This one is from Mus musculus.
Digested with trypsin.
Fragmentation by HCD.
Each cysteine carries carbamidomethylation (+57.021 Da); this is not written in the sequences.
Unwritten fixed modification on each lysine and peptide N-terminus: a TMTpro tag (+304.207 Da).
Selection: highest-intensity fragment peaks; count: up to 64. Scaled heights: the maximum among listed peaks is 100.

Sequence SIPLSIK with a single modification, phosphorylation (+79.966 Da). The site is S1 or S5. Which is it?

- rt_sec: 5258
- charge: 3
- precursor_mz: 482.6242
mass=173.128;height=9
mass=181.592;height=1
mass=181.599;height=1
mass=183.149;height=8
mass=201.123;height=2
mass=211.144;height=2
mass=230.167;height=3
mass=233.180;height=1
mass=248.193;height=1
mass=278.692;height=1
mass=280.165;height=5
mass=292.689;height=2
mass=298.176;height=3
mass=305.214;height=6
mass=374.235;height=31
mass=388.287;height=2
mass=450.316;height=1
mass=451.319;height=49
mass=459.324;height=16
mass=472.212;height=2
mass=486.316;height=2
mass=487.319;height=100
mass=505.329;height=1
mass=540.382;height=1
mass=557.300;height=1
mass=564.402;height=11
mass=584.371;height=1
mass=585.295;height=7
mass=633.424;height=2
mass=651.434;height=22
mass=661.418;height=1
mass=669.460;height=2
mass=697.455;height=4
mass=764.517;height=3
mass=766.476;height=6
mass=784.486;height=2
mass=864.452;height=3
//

So it is S1: S[+79.9663]IPLSIK. Compatible with b2+ at 585.295, y3+ at 651.434 and y4+ at 764.517: S1. Not compatible: S5.

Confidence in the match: very high
Annotation: y1+ 451.319; y2+ 564.402; y3+ 651.434; y4+ 764.517; b1+ 472.212; b2+ 585.295; y3-H2O+ 633.424; b2-H3PO4+ 487.319; b3-H3PO4+ 584.371; b4-H3PO4+ 697.455; b5-H3PO4+ 784.486; b5-H2O+ 864.452; a2+ 557.300; internal LS-CO 173.128; internal IP-CO 183.149; internal LS 201.123; internal IP 211.144; internal PLS-H2O 280.165; internal PLS 298.176; tag ion 305.214